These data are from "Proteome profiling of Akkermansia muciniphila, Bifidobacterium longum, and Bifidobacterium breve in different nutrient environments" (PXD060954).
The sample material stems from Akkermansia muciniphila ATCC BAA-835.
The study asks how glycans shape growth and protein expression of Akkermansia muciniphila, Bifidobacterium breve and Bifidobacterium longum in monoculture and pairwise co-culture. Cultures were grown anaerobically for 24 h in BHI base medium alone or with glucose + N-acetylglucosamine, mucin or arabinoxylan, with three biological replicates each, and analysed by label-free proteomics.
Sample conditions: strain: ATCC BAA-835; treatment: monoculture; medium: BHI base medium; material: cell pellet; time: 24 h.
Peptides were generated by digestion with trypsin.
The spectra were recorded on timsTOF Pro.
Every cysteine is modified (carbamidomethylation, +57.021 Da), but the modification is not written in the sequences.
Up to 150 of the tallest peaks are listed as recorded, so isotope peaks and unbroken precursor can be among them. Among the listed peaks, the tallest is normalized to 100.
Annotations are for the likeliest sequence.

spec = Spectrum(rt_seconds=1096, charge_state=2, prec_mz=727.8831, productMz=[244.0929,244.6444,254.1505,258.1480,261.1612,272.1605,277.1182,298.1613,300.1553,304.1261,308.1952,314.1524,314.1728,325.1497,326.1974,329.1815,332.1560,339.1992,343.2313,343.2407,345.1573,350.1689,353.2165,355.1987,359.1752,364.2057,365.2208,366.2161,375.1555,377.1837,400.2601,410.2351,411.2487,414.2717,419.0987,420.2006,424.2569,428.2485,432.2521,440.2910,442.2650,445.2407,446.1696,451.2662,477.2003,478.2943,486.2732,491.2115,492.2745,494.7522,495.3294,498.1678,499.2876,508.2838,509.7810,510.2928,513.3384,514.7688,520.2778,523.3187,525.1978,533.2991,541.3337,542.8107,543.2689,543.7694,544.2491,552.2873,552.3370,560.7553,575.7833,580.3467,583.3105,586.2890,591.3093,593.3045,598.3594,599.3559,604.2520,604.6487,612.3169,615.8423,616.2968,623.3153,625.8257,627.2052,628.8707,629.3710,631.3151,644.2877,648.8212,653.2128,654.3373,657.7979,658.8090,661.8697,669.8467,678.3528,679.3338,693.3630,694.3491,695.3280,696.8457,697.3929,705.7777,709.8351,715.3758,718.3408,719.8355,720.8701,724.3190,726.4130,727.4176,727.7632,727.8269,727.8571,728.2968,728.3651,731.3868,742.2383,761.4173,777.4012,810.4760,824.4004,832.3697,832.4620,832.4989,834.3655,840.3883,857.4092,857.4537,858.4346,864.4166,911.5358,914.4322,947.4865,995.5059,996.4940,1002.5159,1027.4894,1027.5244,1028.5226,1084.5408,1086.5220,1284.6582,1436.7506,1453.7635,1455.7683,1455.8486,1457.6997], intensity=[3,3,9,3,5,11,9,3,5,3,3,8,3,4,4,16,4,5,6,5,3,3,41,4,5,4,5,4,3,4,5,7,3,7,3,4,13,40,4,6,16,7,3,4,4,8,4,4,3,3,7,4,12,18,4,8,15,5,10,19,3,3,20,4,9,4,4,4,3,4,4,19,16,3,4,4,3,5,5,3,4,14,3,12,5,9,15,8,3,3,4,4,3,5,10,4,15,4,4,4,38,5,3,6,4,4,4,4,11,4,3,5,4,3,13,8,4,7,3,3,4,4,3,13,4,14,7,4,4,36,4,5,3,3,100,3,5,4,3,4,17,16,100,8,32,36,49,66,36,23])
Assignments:
mz,ion
244.0929,internal-ADG
254.1505,b_3-H2O
272.1605,b_3
329.1815,internal-ATVG
353.2165,b_4-H2O
410.2351,b_5-H2O
420.2006,y_7-H2O^2
428.2485,b_5
451.2662,y_3
508.2838,y_4
513.3384,a_6
523.3187,b_6-H2O
541.3337,b_6
580.3467,b_7-H2O
583.3105,y_11-H2O^2
598.3594,b_7
623.3153,y_5
669.8467,y_13-NH3^2
678.3528,y_13^2
694.3491,y_6
761.4173,b_8
832.4620,b_9
840.3883,y_7-NH3
857.4092,y_7
914.4322,y_8
947.4865,b_10
1027.5244,y_9
1028.5226,y_9 M+1
1084.5408,y_10
1284.6582,y_12
Best match: VATVGIGYADGYLR
Certainty: 99%
Lower-ranked matches: none close
Chemical formula: C66H103N17O20; Precursor error: -3.4 ppm; Matched intensity: 44%; Bonds covered: 11 of 13; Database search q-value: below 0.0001; Precursor neutral mass: 1453.752 Da; Order not fixed by the main ion series: Y12-R14